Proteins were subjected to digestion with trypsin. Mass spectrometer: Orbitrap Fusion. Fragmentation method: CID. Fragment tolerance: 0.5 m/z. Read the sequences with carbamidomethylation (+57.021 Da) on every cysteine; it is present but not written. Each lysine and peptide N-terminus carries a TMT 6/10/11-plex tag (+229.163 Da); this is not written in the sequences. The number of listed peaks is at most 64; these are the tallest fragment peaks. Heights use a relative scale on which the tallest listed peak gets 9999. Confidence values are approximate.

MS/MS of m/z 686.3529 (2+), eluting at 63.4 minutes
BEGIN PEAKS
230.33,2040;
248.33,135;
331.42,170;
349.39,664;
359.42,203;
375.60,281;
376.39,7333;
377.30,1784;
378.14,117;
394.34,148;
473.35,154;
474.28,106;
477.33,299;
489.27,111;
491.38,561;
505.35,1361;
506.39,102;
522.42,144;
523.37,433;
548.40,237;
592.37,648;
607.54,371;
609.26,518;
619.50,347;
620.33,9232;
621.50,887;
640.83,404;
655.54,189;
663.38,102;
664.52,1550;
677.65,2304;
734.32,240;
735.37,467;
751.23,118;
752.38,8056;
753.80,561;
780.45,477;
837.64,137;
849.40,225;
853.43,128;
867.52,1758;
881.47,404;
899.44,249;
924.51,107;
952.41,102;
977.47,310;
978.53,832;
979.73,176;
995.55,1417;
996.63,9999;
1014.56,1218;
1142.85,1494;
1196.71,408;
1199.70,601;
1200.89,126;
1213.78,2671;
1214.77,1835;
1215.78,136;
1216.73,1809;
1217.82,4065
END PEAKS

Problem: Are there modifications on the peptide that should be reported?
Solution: No modification to report.

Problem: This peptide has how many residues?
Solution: It has 7 residues.

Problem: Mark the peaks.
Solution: 376.39 y1 +K, 491.38 y2 +D, 752.38 y4 +CT, 867.52 y5 +D, 995.55 y6 +Q, 377.30 b1 +F, 505.35 b2 +Q, 620.33 b3 +D, 780.45 b4 +C, 881.47 b5 +T, 996.63 b6 +D, 359.42 y1-NH3, 735.37 y4-NH3, 849.40 y5-H2O, 977.47 y6-H2O, 349.39 a1, 477.33 a2, 978.53 y6-NH3 or b6-H2O, 677.65 precursor-H2O++, 378.14 b1 isotope, 506.39 b2 isotope, 621.50 b3 isotope

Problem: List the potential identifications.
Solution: FQDCTDK
Est. probability: 99%

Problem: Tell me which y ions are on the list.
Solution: y1, y2, y4, y5 and y6.

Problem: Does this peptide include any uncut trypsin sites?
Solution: Zero.

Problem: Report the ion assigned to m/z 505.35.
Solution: m/z 505.35 corresponds to b2, i.e. the first 2 residues (FQ), charge 1+.